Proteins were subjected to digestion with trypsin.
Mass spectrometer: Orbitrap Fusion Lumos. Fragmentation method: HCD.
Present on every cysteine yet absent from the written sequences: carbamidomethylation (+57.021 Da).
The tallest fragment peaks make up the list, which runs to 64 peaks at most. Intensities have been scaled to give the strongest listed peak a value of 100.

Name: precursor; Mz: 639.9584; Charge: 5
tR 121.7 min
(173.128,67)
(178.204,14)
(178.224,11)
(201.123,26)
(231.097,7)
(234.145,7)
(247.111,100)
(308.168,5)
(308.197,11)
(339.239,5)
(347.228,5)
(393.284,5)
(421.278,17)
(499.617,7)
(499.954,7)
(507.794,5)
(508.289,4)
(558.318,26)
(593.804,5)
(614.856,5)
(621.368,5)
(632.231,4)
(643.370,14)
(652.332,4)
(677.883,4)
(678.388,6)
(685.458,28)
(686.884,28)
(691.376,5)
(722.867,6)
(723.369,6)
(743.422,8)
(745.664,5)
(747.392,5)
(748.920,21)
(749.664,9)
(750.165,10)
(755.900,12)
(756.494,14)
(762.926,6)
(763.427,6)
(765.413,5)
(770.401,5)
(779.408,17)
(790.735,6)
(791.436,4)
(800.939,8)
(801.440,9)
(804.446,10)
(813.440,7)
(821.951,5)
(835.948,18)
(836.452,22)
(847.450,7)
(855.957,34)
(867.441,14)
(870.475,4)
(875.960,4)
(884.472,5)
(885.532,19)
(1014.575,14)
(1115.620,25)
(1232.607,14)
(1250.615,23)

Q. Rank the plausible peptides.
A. {"TVLGHLGITKVFSNGADLSGITEEAPLKLSK": 0.99}

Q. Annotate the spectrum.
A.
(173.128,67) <a2>
(178.204,14) <none>
(178.224,11) <none>
(201.123,26) <b2>
(231.097,7) <internal TE>
(234.145,7) <y2>
(247.111,100) <none>
(308.168,5) <internal LGH>
(308.197,11) <none>
(339.239,5) <internal PLK>
(347.228,5) <y3>
(393.284,5) <none>
(421.278,17) <none>
(499.617,7) <none>
(499.954,7) <none>
(507.794,5) <y9 2+>
(508.289,4) <b5>
(558.318,26) <y10 2+>
(593.804,5) <none>
(614.856,5) <y11 2+>
(621.368,5) <b6>
(632.231,4) <none>
(643.370,14) <y12 2+>
(652.332,4) <none>
(677.883,4) <y13-H2O 2+>
(678.388,6) <b7>
(685.458,28) <y6>
(686.884,28) <y13 2+>
(691.376,5) <none>
(722.867,6) <none>
(723.369,6) <none>
(743.422,8) <y14 2+>
(745.664,5) <none>
(747.392,5) <none>
(748.920,21) <none>
(749.664,9) <none>
(750.165,10) <none>
(755.900,12) <none>
(756.494,14) <y7>
(762.926,6) <b15 2+>
(763.427,6) <b15 2+ iso1>
(765.413,5) <none>
(770.401,5) <none>
(779.408,17) <none>
(790.735,6) <none>
(791.436,4) <none>
(800.939,8) <y15 2+>
(801.440,9) <y15 2+ iso1>
(804.446,10) <none>
(813.440,7) <none>
(821.951,5) <none>
(835.948,18) <none>
(836.452,22) <y16 2+>
(847.450,7) <b17-NH3 2+>
(855.957,34) <b17 2+>
(867.441,14) <none>
(870.475,4) <none>
(875.960,4) <none>
(884.472,5) <none>
(885.532,19) <y8>
(1014.575,14) <y9>
(1115.620,25) <y10>
(1232.607,14) <none>
(1250.615,23) <none>

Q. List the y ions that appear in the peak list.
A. y2, y3, y6, y7, y8, y9, y10, y11, y12, y13, y14, y15 and y16.

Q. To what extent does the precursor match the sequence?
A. The calculated m/z equals 639.9583; accordingly, the error equals +0.2 ppm.

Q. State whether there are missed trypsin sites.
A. Yes, 2; the enzyme did not cut after K10 and K28.

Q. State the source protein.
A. Alpha-1-antitrypsin (SERPINA1, F6U0C8), residues 365 to 395 (not unique: other genes encoding it, 1).